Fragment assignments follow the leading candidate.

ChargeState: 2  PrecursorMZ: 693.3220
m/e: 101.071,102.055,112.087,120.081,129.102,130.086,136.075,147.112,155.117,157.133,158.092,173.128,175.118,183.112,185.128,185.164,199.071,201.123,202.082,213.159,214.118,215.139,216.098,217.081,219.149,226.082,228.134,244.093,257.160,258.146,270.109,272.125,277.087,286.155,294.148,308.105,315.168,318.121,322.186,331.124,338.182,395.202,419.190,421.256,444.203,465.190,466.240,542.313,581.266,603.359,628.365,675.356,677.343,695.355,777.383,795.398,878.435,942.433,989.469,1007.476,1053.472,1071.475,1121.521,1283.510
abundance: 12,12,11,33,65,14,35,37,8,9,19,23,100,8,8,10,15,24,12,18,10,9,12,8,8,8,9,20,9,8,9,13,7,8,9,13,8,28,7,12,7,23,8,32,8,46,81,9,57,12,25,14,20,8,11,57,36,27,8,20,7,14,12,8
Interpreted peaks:
175.118 y1
338.182 y2
395.202 y3
466.240 y4
581.266 y5
795.398 y7
942.433 y8
1071.475 y9
201.123 b2
315.168 b3
444.203 b4
158.092 y1-NH3
777.383 y7-H2O
878.435 y8-CH4SO
1007.476 y9-CH4SO
1053.472 y9-H2O
1121.521 y10-CH4SO
183.112 b2-H2O
173.128 a2
202.082 int. SN
215.139 int. TL
216.098 int. NE-CO
226.082 int. NE-H2O
244.093 int. NE
277.087 int. EM(+15.99)
331.124 int. SNE
102.055 imm(E)
112.087 imm(R-NH3)
136.075 imm(Y)
Peptide: LSNEM(+15.99)TLDAGYR, probability 0.99
Formula: C57H92N16O22S | Theoretical neutral mass: 1384.6293 Da | Mass error: +0.1 ppm | Bonds covered: 9 of 11 | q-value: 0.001 | Precursor neutral mass: 1384.629 Da | Stretches of unproven order: L1-S2, T6-L7

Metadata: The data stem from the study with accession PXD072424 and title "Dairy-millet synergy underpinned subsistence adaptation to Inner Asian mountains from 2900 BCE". Sample conditions: organism: Homo sapiens; material: dental calculus; extract: EDTA demineralization, FASP tryptic digest. Enzyme: trypsin. The experiment used Q Exactive HF as its mass spectrometer.